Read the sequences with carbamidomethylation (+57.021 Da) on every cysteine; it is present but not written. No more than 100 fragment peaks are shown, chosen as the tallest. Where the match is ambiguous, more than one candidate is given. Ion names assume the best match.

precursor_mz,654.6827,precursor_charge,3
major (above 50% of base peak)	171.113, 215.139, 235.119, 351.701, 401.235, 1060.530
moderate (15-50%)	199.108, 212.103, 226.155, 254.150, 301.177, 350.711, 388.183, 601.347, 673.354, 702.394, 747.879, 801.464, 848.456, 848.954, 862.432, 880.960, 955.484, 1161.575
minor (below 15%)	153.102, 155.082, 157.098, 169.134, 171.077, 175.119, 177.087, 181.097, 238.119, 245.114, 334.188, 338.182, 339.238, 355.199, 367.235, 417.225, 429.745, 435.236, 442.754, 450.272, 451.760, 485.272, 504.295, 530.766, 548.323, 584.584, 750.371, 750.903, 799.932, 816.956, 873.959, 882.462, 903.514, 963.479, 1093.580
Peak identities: 177.087 -> y2 +AS | 388.183 -> y4 +PN | 862.432 -> y9 | 963.479 -> y10 +T | 1060.530 -> y11 +P | 530.766 -> y11++ | 1161.575 -> y12 +T | 747.879 -> y15++ +PHV | 882.462 -> y18++ +GVL | 199.108 -> b2 +TP | 355.199 -> b4 +GV | 702.394 -> b7 +LPH | 351.701 -> b7++ | 801.464 -> b8 +V | 401.235 -> b8++ | 451.760 -> b9++ +T | 873.959 -> y18-NH3++ | 181.097 -> b2-H2O | 238.119 -> b3-H2O | 450.272 -> b5-H2O | 442.754 -> b9-H2O++ | 171.113 -> a2 | 155.082 -> internal PG | 157.098 -> internal GV | 212.103 -> internal PN | 235.119 -> internal PH | 254.150 -> internal PGV | 334.188 -> internal PHV | 338.182 -> internal HVT | 367.235 -> internal PGVL | 435.236 -> internal PHVT | 485.272 -> internal PTASK | 601.347 -> internal PGVLPH
Putative IDs:
* TPGVLPHVTPTASKSTPNAS, probability 0.99
Mods: none
Chemical formula: C85H140N24O29
Matched intensity: 63%
Species: Mus musculus
Residues whose order the peaks leave open: T1-P2, G3-V4, P6-H7, A12-T16, P17-N18, A19-S20

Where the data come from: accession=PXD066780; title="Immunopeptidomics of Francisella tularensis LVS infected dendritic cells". Digestion enzyme: none used. Mass spectrometer used: Q Exactive.